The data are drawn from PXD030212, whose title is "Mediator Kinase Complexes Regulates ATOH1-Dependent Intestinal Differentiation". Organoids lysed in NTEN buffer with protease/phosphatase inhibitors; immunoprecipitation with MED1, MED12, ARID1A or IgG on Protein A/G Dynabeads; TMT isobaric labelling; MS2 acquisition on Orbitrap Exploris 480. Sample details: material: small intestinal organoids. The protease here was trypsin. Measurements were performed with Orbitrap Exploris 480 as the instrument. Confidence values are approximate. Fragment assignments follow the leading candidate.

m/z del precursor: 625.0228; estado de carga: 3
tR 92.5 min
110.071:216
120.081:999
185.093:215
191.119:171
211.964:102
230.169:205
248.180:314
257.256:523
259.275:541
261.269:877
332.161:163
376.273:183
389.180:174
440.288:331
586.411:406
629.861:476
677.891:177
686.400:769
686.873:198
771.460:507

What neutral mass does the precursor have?
Mass (neutral) 1872.047 Da, computed as (m/z − 1.00728) × 3.

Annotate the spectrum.
y1 +K(+229.16) (376.273) | y3 +PL (586.411) | y5^2+ +HR (440.288) | y8^2+ +SYE (629.861) | y9^2+ +L (686.400) | y11^2+ +GI (771.460) | b2 +(+42.01)-AA (185.093) | b3 +F (332.161) | b4 +G (389.180) | y9-17^2+ (677.891) | imm(H) (110.071) | imm(F) (120.081) | tag ion (230.169)

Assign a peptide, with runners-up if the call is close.
- (+42.01)-AAFGILSYEHRPLK(+229.16) | almost certain, 99%

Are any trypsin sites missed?
No missed cleavages.